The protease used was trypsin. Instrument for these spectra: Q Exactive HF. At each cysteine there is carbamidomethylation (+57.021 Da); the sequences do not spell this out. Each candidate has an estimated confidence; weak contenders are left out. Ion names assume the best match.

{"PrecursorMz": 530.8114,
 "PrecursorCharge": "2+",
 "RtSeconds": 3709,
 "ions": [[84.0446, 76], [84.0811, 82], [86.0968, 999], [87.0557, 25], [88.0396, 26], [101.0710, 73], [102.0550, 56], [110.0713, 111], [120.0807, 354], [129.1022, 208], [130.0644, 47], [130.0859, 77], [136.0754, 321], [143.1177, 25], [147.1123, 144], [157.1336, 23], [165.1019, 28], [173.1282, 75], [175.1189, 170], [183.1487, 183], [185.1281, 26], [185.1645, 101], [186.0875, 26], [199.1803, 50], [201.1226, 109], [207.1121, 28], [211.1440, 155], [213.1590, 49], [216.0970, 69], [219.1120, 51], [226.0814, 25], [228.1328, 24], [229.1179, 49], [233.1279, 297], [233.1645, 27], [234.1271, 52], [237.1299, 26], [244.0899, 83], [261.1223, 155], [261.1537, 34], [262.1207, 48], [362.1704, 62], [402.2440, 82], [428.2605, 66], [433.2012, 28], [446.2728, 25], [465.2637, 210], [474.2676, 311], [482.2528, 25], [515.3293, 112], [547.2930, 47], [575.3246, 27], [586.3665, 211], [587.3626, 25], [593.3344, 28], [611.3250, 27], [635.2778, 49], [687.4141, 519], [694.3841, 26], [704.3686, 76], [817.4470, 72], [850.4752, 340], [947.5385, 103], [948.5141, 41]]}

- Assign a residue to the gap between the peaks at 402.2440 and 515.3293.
  The residue matching the gap of 113.0853 is leucine or isoleucine (L/I), residue mass 113.0841.

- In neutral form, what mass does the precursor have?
  A neutral mass of 1059.608 Da follows from (m/z − 1.00728) × 2.

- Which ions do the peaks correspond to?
  175.1189 y1 +R; 402.2440 y3 +LN; 515.3293 y4 +L; 586.3665 y5 +A; 687.4141 y6 +T; 850.4752 y7 +Y; 947.5385 y8 +P; 474.2676 y8^2; 211.1440 b2 +LP; 465.2637 y8-18^2; 183.1487 a2; 157.1336 internal-AL-28; 185.1281 internal-AL; 228.1328 internal-LN; 233.1279 internal-PY-28; 261.1223 internal-PY; 362.1704 internal-PYT; 86.0968 immonium L/I; 87.0557 immonium N; 136.0754 immonium Y

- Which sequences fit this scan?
  LPYTALLNR, very high

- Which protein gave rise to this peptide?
  Ebony (100679908, A0A7M7GEG5), residues 187 to 195.